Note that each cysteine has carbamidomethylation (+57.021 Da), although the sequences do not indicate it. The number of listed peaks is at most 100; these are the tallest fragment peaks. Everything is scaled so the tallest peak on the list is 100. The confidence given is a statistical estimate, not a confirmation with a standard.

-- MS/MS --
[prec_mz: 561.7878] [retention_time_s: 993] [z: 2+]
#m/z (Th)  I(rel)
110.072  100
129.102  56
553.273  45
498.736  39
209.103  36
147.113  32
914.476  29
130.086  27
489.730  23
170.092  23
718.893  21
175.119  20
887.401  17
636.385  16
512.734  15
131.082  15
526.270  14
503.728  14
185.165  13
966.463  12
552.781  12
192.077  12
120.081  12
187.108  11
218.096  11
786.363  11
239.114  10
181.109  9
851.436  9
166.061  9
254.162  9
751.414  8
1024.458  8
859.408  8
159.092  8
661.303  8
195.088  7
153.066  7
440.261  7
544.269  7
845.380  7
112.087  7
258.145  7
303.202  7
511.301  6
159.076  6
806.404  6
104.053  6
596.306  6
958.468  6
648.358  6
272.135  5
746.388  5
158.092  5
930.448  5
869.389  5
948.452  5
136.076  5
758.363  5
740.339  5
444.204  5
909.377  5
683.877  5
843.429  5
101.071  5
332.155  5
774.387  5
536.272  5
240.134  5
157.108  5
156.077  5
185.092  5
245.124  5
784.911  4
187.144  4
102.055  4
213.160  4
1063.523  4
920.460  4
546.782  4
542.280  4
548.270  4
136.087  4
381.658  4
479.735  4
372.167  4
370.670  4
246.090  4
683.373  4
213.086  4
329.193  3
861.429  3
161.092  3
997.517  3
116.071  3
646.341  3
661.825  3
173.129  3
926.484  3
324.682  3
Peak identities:
  175.119 y1 +R
  851.436 y7
  966.463 y8 +D
  272.135 b2 +RD
  661.303 b5 +FNQ
  774.387 b6 +L
  948.452 b8 +SS
  157.108 y1-H2O
  158.092 y1-NH3
  245.124 y2-NH3
  332.155 y3-NH3
  930.448 b8-H2O
  920.460 a8
  552.781 prec-H2O^2+
  553.273 prec-NH3^2+
  101.071 imm. Q
  112.087 imm. R-NH3
  120.081 imm. F
Possible identities:
* RDFNQLSSR, 0.90
PTMs: none
Theoretical neutral mass: 1121.5578 Da
Precursor mass error: +2.9 ppm
Explained intensity: 17%
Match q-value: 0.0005
Precursor neutral mass: 1121.561 Da
Cleavage: one end was not made by the enzyme

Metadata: Digestion: trypsin. Spectrometer: Q Exactive HF-X.